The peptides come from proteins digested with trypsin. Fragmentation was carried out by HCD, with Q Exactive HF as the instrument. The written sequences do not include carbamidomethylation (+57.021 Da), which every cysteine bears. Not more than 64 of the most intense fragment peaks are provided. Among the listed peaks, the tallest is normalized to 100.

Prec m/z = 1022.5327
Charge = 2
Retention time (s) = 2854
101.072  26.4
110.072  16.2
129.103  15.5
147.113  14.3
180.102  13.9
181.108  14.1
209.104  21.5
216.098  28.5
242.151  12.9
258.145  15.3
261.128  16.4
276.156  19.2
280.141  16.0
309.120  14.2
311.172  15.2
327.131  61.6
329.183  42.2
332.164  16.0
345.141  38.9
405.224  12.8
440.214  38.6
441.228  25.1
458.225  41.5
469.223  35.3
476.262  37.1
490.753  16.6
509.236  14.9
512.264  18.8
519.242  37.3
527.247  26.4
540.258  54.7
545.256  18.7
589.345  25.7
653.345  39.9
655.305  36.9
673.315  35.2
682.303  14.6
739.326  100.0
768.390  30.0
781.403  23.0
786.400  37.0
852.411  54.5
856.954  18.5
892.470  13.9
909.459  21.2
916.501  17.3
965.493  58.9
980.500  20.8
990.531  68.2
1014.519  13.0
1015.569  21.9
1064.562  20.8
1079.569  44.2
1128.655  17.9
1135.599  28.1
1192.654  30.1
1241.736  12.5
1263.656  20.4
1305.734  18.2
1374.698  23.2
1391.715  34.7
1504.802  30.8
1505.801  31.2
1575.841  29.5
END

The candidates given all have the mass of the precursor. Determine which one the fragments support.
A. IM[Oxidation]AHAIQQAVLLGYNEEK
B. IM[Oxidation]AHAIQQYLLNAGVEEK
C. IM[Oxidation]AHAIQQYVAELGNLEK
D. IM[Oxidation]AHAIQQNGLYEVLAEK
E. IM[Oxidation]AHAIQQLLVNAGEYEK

Answer: A (IM[Oxidation]AHAIQQAVLLGYNEEK). Count of matched b and y ions: 27 for A, 16 for B, 16 for C, 17 for D and 16 for E.

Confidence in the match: high
Explained peaks: 147.11 (y1), 276.16 (y2), 519.24 (y4), 682.30 (y5), 739.33 (y6), 852.41 (y7), 965.49 (y8), 1064.56 (y9), 1135.60 (y10), 1263.66 (y11), 1391.72 (y12), 1504.80 (y13), 1575.84 (y14), 856.95 (y15++), 892.47 (y16++), 261.13 (b2), 332.16 (b3), 469.22 (b4), 540.26 (b5), 653.35 (b6), 781.40 (b7), 909.46 (b8), 980.50 (b9), 490.75 (b9++), 1079.57 (b10), 1192.65 (b11), 1305.73 (b12), 129.10 (y1-H2O), 258.15 (y2-H2O), 1374.70 (y12-NH3), 405.22 (b4-CH4SO), 476.26 (b5-CH4SO), 589.35 (b6-CH4SO), 916.50 (b9-CH4SO), 1015.57 (b10-CH4SO), 1128.66 (b11-CH4SO), 1241.74 (b12-CH4SO), 441.23 (a4), 512.26 (a5), 990.53 (prec-CH4SO++), 181.11 (int AH-CO), 209.10 (int AH), 242.15 (int IQ), 280.14 (int AHA), 101.07 (Q immonium), 110.07 (H immonium), 1505.80 (y13 isotope)